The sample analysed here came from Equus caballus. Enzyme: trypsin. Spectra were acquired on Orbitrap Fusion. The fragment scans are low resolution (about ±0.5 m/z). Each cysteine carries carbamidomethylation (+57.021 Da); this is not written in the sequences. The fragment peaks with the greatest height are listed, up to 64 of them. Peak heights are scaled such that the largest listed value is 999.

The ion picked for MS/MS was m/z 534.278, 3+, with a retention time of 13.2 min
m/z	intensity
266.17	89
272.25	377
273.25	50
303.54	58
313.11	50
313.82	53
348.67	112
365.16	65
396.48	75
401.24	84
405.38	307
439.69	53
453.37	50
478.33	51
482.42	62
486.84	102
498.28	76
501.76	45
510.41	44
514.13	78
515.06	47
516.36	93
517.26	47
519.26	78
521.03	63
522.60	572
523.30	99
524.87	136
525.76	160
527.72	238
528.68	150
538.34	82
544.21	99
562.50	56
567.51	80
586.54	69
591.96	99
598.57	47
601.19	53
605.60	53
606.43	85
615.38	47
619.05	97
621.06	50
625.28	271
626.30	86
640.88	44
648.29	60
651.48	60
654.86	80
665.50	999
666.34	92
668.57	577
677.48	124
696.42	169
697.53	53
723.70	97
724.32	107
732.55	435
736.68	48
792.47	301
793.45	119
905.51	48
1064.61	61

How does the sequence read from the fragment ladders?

The neutral mass calculated from the precursor m/z 534.278 and charge 3+ is 1599.812 Da.

Stepping through the y ions from the C-terminus, beginning from water plus a proton (19.018):
y2 272.25: +253.23 = a gap, perhaps P + R
y3 401.24: +128.99 = E
y4 538.34: +137.10 = H
y5 625.28: +86.94 = S
y6 696.42: +71.14 = A
Mass difference, last y ion to MH+: 904.40 = a stretch of undetermined residues

Beginning at a proton (1.007), read the b ions from the N-terminus:
b2 266.17: +265.16 = a gap, perhaps H + K/Q
b3 365.16: +98.99 = V
b4 478.33: +113.17 = L/I
b5 606.43: +128.10 = K/Q
b6 677.48: +71.05 = A
b7 792.47: +114.99 = D
b8 905.51: +113.04 = L/I

From these steps alone: <265.16>VL(K/Q)ADLASHE<253.23>. Any L could be I.

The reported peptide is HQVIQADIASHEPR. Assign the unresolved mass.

HQ accounts for the 265.16 gap (calc. 265.117).
PR accounts for the 253.23 gap (calc. 253.154).
The peptide's calculated mass is 1599.812 Da.

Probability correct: 0.99
Peak annotations:
266.17 b2
272.25 y2
348.67 y6²⁺
365.16 b3
401.24 y3
405.38 y7²⁺
453.37 b8²⁺
478.33 b4
498.28 y9²⁺
523.30 b10-H2O²⁺
538.34 y4
562.50 y10²⁺
591.96 b11-H2O²⁺
606.43 b5
619.05 y11²⁺
625.28 y5
626.30 y5 isotope
665.50 b12²⁺
668.57 y12²⁺
677.48 b6
696.42 y6
697.53 y6 isotope
732.55 y13²⁺
792.47 b7
793.45 b7 isotope
905.51 b8